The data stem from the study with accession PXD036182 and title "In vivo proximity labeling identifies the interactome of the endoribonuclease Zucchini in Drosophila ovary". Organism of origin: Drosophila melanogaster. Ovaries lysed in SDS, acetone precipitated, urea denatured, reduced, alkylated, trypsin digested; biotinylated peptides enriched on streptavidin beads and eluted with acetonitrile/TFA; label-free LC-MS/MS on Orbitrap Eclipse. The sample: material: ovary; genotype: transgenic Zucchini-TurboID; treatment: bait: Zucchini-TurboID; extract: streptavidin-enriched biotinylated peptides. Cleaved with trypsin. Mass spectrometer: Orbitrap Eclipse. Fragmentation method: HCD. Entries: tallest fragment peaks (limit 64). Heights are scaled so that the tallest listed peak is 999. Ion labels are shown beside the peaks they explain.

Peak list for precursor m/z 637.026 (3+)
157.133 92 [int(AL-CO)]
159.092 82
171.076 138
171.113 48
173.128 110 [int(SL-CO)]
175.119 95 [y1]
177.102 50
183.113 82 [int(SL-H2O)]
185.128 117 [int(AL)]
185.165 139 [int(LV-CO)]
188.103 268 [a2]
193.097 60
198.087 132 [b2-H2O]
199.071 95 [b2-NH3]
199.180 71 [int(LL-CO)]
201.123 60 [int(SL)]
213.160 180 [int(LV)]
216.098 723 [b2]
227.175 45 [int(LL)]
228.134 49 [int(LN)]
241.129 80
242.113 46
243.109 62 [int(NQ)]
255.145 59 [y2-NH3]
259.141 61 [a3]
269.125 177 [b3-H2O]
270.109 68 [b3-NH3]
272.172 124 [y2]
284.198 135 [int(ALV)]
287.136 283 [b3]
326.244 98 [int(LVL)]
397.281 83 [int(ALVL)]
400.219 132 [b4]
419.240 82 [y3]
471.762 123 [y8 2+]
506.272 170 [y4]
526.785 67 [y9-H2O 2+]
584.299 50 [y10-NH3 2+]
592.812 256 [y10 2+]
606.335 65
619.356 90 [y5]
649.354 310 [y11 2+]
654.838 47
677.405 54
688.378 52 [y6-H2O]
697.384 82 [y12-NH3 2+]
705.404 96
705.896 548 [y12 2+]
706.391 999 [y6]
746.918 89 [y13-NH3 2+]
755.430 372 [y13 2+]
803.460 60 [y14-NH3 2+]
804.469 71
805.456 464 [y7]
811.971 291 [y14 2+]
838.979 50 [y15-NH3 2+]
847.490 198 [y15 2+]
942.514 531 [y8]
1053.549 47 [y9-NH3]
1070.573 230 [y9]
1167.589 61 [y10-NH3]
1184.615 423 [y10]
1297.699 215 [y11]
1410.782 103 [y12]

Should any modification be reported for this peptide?
The answer is no.

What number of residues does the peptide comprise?
Number of residues: 17.

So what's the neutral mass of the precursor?
Neutral mass = 3 × (m/z − 1.00728) = 1908.056 Da.

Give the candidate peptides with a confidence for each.
NTALVLLNQHVSLSFPR (almost certain)

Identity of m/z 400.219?
The ion b4 accounts for m/z 400.219: the first 4 residues (NTAL), charge 1+.